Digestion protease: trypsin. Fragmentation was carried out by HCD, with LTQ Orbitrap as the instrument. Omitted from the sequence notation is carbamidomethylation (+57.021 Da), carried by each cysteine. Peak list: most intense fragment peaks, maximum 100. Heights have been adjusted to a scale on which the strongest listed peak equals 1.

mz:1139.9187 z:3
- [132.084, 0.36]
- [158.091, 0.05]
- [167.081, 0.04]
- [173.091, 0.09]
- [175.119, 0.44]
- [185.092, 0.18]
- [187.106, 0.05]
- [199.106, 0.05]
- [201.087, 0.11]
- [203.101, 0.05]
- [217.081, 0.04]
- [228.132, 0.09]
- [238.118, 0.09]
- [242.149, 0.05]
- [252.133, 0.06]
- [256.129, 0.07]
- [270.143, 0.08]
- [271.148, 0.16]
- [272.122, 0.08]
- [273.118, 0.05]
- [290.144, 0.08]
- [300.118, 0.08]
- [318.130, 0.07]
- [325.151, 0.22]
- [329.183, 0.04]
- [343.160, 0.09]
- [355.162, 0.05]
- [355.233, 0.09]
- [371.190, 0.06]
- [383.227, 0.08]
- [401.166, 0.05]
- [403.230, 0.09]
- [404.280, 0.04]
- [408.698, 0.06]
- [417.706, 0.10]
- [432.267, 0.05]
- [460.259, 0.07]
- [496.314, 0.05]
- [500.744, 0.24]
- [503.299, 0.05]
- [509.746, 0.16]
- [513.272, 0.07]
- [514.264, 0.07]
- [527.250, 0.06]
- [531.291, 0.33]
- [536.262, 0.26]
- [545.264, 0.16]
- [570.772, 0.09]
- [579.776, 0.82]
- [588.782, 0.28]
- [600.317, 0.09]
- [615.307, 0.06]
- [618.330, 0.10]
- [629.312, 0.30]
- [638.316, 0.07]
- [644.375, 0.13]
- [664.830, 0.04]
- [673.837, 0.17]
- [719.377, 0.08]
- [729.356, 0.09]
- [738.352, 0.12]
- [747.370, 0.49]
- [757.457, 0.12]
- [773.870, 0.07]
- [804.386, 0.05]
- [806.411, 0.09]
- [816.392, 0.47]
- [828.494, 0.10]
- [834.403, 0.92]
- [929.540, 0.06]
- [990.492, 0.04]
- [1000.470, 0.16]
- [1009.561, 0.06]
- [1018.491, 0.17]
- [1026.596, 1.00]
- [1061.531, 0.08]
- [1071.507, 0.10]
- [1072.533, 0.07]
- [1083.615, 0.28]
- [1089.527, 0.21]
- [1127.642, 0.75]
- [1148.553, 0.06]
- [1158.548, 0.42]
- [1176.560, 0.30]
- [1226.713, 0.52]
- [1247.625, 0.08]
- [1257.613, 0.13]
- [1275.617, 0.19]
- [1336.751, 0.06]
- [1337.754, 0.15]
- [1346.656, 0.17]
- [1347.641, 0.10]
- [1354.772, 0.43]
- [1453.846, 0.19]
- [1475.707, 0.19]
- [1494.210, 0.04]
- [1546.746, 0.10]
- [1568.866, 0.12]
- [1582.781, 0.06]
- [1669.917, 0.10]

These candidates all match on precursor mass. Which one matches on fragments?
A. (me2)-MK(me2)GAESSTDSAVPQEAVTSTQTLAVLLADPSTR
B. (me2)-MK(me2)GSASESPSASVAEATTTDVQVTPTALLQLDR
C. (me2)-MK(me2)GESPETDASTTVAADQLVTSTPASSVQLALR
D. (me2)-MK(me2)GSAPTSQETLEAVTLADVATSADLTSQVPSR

Select B ((me2)-MK(me2)GSASESPSASVAEATTTDVQVTPTALLQLDR). The matched b and y ions number 3 for A, 34 for B, 1 for C and 4 for D.

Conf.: 0.90
Labelled peaks: 1026.60 y9; 834.40 b8; 579.78 b12-H2O^2; 1127.64 y10; 1226.71 y11; 747.37 b7; 816.39 b8-H2O; 175.12 y1; 1354.77 y12; 1158.55 b12-H2O; 132.08 a1; 531.29 b5; 1176.56 b12; 629.31 b13-H2O^2; 588.78 b12^2; 536.26 b11-H2O^2; 500.74 b10-H2O^2; 1089.53 b11; 1275.62 b13; 1475.71 b15; 1453.85 y13; 185.09 internal SP; 1346.66 b14; 673.84 b14^2; 1018.49 b10; 1000.47 b10-H2O; 545.26 b11^2; 509.75 b10^2; 1337.75 y12-NH3; 644.38 y5; 1257.61 b13-H2O; 757.46 y6; 738.35 b15^2; 1568.87 y14; 201.09 internal AE; 1546.75 b16; 417.71 b8^2; 1669.92 y15; 1071.51 b11-H2O; 828.49 y7; 618.33 b6; 600.32 b6-H2O; 228.13 internal VQ; 729.36 b7-H2O; 238.12 internal PSA-H2O; 806.41 a8; 343.16 internal DVQ; 173.09 internal AT; 403.23 y3; 355.23 internal LLQ; 270.14 internal PTA; 290.14 y2; 383.23 internal PTAL; 1061.53 a11; 719.38 a7; 300.12 internal TTD-H2O; 272.12 internal SPS; 1247.63 a13; 256.13 internal PSA; 638.32 b13^2; 460.26 b4; 318.13 internal TTD; 514.26 b5-NH3; 513.27 y4-H2O; 773.87 b16^2; 1336.75 y12-H2O; 1009.56 y9-NH3; 929.54 y8; 408.70 b8-H2O^2; 371.19 internal VAEA; 252.13 internal PTA-H2O; 203.10 internal TT; 432.27 a4; 401.17 internal SESP; 199.11 internal TP; 273.12 y2-NH3; 158.09 y1-NH3; 496.31 internal PTALL; 503.30 a5; 242.15 internal LQ; 187.11 internal SV; 990.49 a10; 329.18 internal QVT; 167.08 internal SP-H2O; 217.08 internal SE; 664.83 b14-H2O^2